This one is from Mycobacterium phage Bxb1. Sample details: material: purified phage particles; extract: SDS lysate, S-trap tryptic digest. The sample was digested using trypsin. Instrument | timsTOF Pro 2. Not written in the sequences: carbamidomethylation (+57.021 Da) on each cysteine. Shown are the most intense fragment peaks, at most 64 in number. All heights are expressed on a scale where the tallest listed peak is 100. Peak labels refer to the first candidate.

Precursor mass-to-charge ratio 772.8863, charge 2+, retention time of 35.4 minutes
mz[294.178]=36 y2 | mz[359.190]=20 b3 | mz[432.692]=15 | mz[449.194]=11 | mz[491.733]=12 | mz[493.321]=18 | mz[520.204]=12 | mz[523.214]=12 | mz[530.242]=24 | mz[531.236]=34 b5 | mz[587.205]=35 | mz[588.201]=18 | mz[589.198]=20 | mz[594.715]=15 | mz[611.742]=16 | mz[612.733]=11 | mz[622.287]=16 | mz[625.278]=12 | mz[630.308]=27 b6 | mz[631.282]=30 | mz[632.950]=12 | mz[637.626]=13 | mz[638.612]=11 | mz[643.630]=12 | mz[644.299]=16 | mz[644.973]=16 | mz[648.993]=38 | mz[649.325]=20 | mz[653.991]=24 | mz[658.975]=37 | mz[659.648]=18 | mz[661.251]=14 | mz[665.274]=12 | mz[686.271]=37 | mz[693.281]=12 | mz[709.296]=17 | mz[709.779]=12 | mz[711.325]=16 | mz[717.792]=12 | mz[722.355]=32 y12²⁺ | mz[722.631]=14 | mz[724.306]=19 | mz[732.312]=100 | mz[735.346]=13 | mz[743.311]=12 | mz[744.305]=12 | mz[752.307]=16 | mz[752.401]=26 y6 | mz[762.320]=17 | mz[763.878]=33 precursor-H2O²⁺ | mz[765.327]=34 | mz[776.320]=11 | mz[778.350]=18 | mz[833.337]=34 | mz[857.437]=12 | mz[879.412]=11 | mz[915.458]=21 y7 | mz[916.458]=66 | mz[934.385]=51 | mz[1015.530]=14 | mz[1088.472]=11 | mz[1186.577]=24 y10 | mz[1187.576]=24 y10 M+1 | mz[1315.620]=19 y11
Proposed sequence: TKEGDVYMEVVFK
P(correct): 99%
Alternative assignments: none found
Elemental formula: C70H109N15O22S | Explained intensity: 21% | Cleavages seen: 7 of 12 | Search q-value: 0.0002 | Observed mass: 1543.758 Da | Residues the ladder does not order: G4-D5, M8-V11, F12-K13